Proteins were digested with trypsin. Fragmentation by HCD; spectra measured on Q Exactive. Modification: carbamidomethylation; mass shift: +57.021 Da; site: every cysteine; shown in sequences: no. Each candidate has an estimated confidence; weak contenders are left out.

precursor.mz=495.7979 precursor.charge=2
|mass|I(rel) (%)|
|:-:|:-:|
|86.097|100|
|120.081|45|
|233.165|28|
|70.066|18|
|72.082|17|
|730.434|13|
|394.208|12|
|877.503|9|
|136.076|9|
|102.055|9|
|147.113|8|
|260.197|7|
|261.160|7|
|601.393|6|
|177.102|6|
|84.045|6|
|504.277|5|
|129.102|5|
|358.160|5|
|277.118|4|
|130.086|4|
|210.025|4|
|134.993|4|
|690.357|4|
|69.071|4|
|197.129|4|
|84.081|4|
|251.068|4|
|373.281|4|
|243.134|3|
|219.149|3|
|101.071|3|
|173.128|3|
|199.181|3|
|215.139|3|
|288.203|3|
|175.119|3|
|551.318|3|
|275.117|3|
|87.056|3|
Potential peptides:
1) EIFVELLK - highly likely, 85%
2) anything else - less likely, 15%
Theoretical neutral mass: 989.5797 Da
Mass error: +1.5 ppm
Share of listed intensity explained: 66%
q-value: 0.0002
Stretches of unproven order: E1-I2, V4-E5
Fragment matches:
y(1): 147.113
y(2): 260.197
y(3): 373.281
y(5): 601.393
b(2): 243.134
y(1)-18: 129.102
y(1)-17: 130.086
a(1): 102.055
a(2): 215.139
IF-28 internal: 233.165
IF internal: 261.160
V immonium: 72.082
E-18 immonium: 84.045
K-17 immonium: 84.081
L/I immonium: 86.097
F immonium: 120.081